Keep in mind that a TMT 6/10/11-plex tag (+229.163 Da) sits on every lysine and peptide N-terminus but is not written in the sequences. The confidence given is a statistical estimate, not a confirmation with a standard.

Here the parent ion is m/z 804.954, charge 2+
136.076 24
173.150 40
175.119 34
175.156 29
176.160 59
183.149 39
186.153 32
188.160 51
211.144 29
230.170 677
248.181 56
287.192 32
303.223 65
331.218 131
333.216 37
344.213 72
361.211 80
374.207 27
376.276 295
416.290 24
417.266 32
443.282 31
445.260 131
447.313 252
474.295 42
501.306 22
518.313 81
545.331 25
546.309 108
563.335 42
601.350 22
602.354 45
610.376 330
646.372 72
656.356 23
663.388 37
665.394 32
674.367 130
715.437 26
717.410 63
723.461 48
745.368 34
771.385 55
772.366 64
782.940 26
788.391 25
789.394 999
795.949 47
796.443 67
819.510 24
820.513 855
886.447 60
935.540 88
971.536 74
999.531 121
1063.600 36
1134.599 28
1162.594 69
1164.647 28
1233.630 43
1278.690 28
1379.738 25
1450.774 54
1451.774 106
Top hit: TNTQDPIYAK
Confidence: 0.99
PTMs: only the fixed ones
Chemical formula: C66[13C]8H119N15[15N]2O22
Share of listed intensity explained: 81%
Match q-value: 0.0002
Source protein: Retrovirus-related Pol polyprotein from transposon opus (pol, Q8I7P9)
Species: Drosophila melanogaster
Neutral mass: 1607.893 Da
Fragment matches:
136.076 24 imm. Y
173.150 40 unknown
175.119 34 unknown
175.156 29 unknown
176.160 59 unknown
183.149 39 int. PI-CO
186.153 32 unknown
188.160 51 unknown
211.144 29 int. PI
230.170 677 whole tag
248.181 56 unknown
287.192 32 unknown
303.223 65 a1
331.218 131 b1
333.216 37 unknown
344.213 72 unknown
361.211 80 unknown
374.207 27 int. PIY
376.276 295 y1
416.290 24 unknown
417.266 32 a2
443.282 31 unknown
445.260 131 b2
447.313 252 y2
474.295 42 unknown
501.306 22 unknown
518.313 81 a3
545.331 25 unknown
546.309 108 b3
563.335 42 unknown
601.350 22 unknown
602.354 45 unknown
610.376 330 y3
646.372 72 a4
656.356 23 b4-H2O
663.388 37 unknown
665.394 32 unknown
674.367 130 b4
715.437 26 unknown
717.410 63 unknown
723.461 48 y4
745.368 34 unknown
771.385 55 b5-H2O
772.366 64 b5-NH3
782.940 26 unknown
788.391 25 unknown
789.394 999 b5
795.949 47 p-H2O++
796.443 67 p-NH3++
819.510 24 unknown
820.513 855 y5
886.447 60 b6
935.540 88 y6
971.536 74 a7
999.531 121 b7
1063.600 36 y7
1134.599 28 a8
1162.594 69 b8
1164.647 28 y8
1233.630 43 b9
1278.690 28 y9
1379.738 25 unknown
1450.774 54 unknown
1451.774 106 unknown

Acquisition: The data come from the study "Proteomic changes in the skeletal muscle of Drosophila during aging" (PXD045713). Sample from Drosophila melanogaster. Experimental condition: run type: fraction series; strain: w1118; material: thorax (skeletal muscle), male; mixed conditions: age 1 week and 8 weeks; fraction: 15. Proteolysis was carried out with trypsin. Acquired on Orbitrap Fusion with HCD.